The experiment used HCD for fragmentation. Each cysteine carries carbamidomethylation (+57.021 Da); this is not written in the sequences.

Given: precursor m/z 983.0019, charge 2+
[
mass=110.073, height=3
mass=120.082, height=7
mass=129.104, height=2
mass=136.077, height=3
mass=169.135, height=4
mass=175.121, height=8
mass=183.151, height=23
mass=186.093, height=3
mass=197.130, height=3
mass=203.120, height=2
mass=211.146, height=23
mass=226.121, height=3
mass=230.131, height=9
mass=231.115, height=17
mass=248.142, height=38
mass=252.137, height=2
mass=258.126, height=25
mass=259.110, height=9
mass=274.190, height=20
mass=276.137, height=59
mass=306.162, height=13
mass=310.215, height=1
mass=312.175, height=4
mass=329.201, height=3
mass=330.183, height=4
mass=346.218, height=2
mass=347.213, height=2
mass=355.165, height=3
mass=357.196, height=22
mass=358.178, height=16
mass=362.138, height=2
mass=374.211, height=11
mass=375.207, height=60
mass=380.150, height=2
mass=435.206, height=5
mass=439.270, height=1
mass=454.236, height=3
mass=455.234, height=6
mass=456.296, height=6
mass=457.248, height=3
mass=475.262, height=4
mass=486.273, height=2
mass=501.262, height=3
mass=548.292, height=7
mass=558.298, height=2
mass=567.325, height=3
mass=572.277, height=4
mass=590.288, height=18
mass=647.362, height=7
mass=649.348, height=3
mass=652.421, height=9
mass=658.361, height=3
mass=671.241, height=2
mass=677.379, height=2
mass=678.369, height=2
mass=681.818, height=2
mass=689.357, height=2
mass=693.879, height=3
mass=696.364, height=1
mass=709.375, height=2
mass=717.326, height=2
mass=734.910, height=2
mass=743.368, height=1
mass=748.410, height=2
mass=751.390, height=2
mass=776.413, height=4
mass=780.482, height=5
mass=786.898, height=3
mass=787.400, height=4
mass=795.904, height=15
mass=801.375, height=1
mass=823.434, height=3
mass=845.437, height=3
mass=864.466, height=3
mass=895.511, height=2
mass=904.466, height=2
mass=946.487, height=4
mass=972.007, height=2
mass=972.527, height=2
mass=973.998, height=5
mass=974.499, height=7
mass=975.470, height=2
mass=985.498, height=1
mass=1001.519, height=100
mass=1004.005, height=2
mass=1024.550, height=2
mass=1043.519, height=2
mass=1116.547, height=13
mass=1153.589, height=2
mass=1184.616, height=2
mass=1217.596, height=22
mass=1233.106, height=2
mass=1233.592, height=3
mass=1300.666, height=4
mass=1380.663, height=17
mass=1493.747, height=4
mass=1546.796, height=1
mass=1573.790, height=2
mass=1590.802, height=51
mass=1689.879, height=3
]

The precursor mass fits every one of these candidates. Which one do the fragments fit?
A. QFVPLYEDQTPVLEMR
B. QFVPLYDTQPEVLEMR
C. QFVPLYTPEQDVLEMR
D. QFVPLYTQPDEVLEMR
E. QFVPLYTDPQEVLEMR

E
Matched b and y ions per candidate: 15 for A, 17 for B, 17 for C, 16 for D and 19 for E.

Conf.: 99%
Explained peaks: 120.082 F immonium, 136.077 Y immonium, 169.135 internal-VP-CO, 175.121 y1, 183.151 internal-PL-CO, 197.130 internal-VP, 211.146 internal-PL, 226.121 internal-PQ, 248.142 a2, 258.126 b2-H2O, 259.110 b2-NH3, 276.137 b2, 306.162 y2, 310.215 internal-VPL, 347.213 a3, 355.165 internal-PQE, 357.196 b3-H2O, 358.178 b3-NH3, 362.138 internal-YTD-H2O, 374.211 internal-PLY, 375.207 b3, 380.150 internal-YTD, 435.206 y3, 454.236 internal-PQEV, 455.234 b4-NH3, 475.262 internal-PLYT, 501.262 y8 2+, 548.292 y4, 590.288 internal-PLYTD, 647.362 y5, 696.364 internal-PQEVLE, 748.410 b6, 786.898 y13-H2O 2+, 787.400 y13-H2O 2+ 13C, 795.904 y13 2+, 845.437 y14 2+, 904.466 y7, 973.998 parent-H2O 2+, 974.499 parent-NH3 2+, 1001.519 y8, 1116.547 y9, 1217.596 y10, 1380.663 y11, 1493.747 y12, 1590.802 y13, 1689.879 y14